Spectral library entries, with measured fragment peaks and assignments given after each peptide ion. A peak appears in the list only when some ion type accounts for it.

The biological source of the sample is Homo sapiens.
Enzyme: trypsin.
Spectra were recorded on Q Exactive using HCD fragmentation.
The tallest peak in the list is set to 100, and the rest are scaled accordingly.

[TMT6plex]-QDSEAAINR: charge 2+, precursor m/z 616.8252
158.092 13 = y1-NH3
175.119 66 = y1
230.170 100 = whole tag
272.135 33 = y2-NH3
330.232 13 = a1
358.229 14 = b1
473.254 37 = b2
544.319 15 = y5
560.288 11 = b3
608.316 27 = precursor-NH3²⁺
661.333 13 = a4
689.329 43 = b4
831.403 82 = b6
875.416 24 = y8
944.487 13 = b7
Reliability: confident, 99%

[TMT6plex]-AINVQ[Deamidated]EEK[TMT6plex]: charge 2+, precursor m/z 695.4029
230.170 100 = whole tag
273.211 20 = a1
301.207 49 = b1
376.275 40 = y1
386.297 5 = a2
414.290 16 = b2
500.340 5 = a3
505.318 9 = y2
528.334 22 = b3
599.405 6 = a4
627.398 7 = b4
634.362 15 = y3
686.890 6 = precursor-NH3²⁺
756.444 16 = b5
763.402 7 = y4
862.466 7 = y5
885.491 5 = b6
976.512 17 = y6
1014.528 7 = b7
1089.597 9 = y7
Reliability: confident, 99%

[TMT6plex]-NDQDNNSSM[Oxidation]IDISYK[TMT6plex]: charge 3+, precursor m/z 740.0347
229.093 4 = int NN
230.170 69 = whole tag
316.219 4 = a1
344.213 23 = b1
376.275 77 = y1
459.239 53 = b2
539.338 39 = y2
587.300 32 = b3
626.370 100 = y3
702.325 69 = b4
718.693 19 = precursor-CH4SO³⁺
816.367 46 = b5
854.483 33 = y5
930.413 38 = b6
1017.445 24 = b7
1086.466 7 = b8-H2O
Reliability: probable, 90%